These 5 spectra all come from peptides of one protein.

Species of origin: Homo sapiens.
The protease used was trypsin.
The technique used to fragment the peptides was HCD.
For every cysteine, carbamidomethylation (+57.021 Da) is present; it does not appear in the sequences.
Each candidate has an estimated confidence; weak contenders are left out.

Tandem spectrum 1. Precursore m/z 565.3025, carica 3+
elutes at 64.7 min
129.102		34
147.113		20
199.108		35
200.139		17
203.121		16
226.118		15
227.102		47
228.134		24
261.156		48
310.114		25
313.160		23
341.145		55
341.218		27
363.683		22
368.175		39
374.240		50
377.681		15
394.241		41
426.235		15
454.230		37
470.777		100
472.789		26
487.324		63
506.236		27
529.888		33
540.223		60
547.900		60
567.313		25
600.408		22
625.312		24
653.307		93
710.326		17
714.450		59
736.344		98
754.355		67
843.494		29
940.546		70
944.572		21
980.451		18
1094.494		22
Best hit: MVHGN(deam)ITPENIILNK
P(correct): 99%
Annotated peaks: 129.102 [y1-H2O+] | 147.113 [y1+] | 199.108 [int(TP)] | 200.139 [int(NI-CO)] | 203.121 [a2+] | 227.102 [int(PE)] | 228.134 [int(NI)] | 261.156 [y2+] | 310.114 [int(HGN(deam))] | 341.145 [int(PEN)] | 341.218 [int(NII)] | 368.175 [b3+] | 374.240 [y3+] | 377.681 [b7++] | 454.230 [int(PENI)] | 470.777 [y8++] | 487.324 [y4+] | 540.223 [b5+] | 567.313 [int(PENII)] | 600.408 [y5+] | 625.312 [a6+] | 653.307 [b6+] | 714.450 [y6+] | 736.344 [b7-H2O+] | 754.355 [b7+] | 843.494 [y7+] | 940.546 [y8+] | 980.451 [b9+] | 1094.494 [b10+]

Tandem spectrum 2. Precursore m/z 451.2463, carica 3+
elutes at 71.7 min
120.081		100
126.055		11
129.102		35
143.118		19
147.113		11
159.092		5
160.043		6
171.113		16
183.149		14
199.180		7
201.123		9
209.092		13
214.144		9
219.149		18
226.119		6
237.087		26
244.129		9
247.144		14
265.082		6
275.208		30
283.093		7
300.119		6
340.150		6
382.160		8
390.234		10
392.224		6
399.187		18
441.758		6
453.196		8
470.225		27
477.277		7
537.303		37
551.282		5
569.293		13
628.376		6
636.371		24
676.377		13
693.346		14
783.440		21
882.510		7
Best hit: (ac)-QEVAVFVFDKK
P(correct): 99%
Annotated peaks: 120.081 [immonium F] | 129.102 [y1-H2O+] | 143.118 [int(VA-CO)] | 147.113 [y1+] | 171.113 [int(VA)] | 219.149 [int(VF-CO)] | 244.129 [int(DK)] | 247.144 [int(VF)] | 275.208 [y2+] | 283.093 [b2-NH3+] | 300.119 [b2+] | 382.160 [b3-NH3+] | 390.234 [y3+] | 392.224 [y6++] | 399.187 [b3+] | 441.758 [y7++] | 453.196 [b4-NH3+] | 470.225 [b4+] | 477.277 [y8++] | 537.303 [y4+] | 551.282 [b5-H2O+] | 569.293 [b5+] | 636.371 [y5+] | 783.440 [y6+] | 882.510 [y7+]

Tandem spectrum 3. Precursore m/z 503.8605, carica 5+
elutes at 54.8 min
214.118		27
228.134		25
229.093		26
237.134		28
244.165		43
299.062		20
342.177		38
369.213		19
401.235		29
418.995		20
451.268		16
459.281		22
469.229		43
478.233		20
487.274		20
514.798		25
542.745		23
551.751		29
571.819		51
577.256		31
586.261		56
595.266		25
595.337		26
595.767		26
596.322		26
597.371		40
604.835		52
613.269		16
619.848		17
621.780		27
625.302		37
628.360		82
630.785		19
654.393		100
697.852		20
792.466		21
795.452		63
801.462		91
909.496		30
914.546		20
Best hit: QTQQRPTDM(ox)SALNNLFGPQKPK
P(correct): 99%
Annotated peaks: 228.134 [int(LN)] | 229.093 [int(NN)] | 244.165 [y2+] | 342.177 [int(LNN)] | 401.235 [y7++] | 451.268 [int(PQKP)] | 469.229 [b8-H2O++] | 478.233 [b8++] | 514.798 [y9++] | 542.745 [b9-H2O++] | 551.751 [b9++] | 571.819 [y10++] | 586.261 [b10-H2O++] | 595.266 [b10++] | 595.767 [b10++ 13C] | 597.371 [y5+] | 619.848 [y11-NH3++] | 621.780 [b11-H2O++] | 625.302 [b5-NH3+] | 628.360 [y11++] | 630.785 [b11++] | 654.393 [y6+] | 801.462 [y7+] | 914.546 [y8+]

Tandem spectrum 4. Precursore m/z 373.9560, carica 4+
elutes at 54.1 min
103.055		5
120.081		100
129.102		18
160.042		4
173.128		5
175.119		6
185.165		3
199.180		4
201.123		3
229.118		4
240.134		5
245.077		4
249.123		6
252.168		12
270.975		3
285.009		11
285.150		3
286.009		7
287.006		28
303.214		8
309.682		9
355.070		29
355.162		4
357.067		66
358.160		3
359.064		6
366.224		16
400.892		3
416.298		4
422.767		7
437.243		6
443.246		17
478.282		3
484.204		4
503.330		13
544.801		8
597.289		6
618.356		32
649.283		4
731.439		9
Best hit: FEKDQ(deam)IIDSLKR
P(correct): 99%
Annotated peaks: 120.081 [immonium F] | 173.128 [int(SL-CO)] | 175.119 [y1+] | 201.123 [int(SL)] | 229.118 [int(ID)] | 245.077 [int(DQ(deam))] | 249.123 [a2+] | 252.168 [y4++] | 303.214 [y2+] | 309.682 [y5++] | 358.160 [int(DQ(deam)I)] | 366.224 [y6++] | 416.298 [y3+] | 422.767 [y7++] | 478.282 [y8-H2O++] | 503.330 [y4+] | 544.801 [y9++] | 618.356 [y5+] | 649.283 [b5+] | 731.439 [y6+]

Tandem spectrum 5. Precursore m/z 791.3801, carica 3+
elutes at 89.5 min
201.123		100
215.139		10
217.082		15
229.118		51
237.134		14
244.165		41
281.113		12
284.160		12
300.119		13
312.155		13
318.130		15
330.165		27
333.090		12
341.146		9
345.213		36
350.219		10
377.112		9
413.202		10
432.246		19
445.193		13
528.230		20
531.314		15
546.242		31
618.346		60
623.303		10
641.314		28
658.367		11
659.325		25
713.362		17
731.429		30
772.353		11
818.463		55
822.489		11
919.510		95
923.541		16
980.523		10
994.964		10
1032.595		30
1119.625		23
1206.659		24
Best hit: DLTDTLMDNM(ox)SSLTSLSVSTPK
P(correct): 85%
Runners-up: DLTDTLM(ox)DNMSSLTSLSVSTPK [10%]
Annotated peaks (top candidate): 201.123 [a2+] | 215.139 [int(LT)] | 217.082 [int(TD)] | 229.118 [b2+] | 244.165 [y2+] | 300.119 [int(TDT-H2O)] | 312.155 [b3-H2O+] | 318.130 [int(TDT)] | 330.165 [b3+] | 345.213 [y3+] | 377.112 [int(DNM(ox))] | 432.246 [y4+] | 445.193 [b4+] | 528.230 [b5-H2O+] | 531.314 [y5+] | 546.242 [b5+] | 618.346 [y6+] | 641.314 [b6-H2O+] | 659.325 [b6+] | 731.429 [y7+] | 772.353 [b7-H2O+] | 818.463 [y8+] | 919.510 [y9+] | 1032.595 [y10+] | 1119.625 [y11+] | 1206.659 [y12+]

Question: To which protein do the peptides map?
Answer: SCY1-like protein 2 (SCYL2, Q6P3W7).

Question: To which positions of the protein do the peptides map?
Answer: QEVAVFVFDKK (59-69), FEKDQIIDSLKR (77-88), MVHGNITPENIILNK (174-188), DLTDTLMDNMSSLTSLSVSTPK (718-739), QTQQRPTDMSALNNLFGPQKPK (829-850).

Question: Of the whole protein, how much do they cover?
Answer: 82 of 929 residues covered (9%).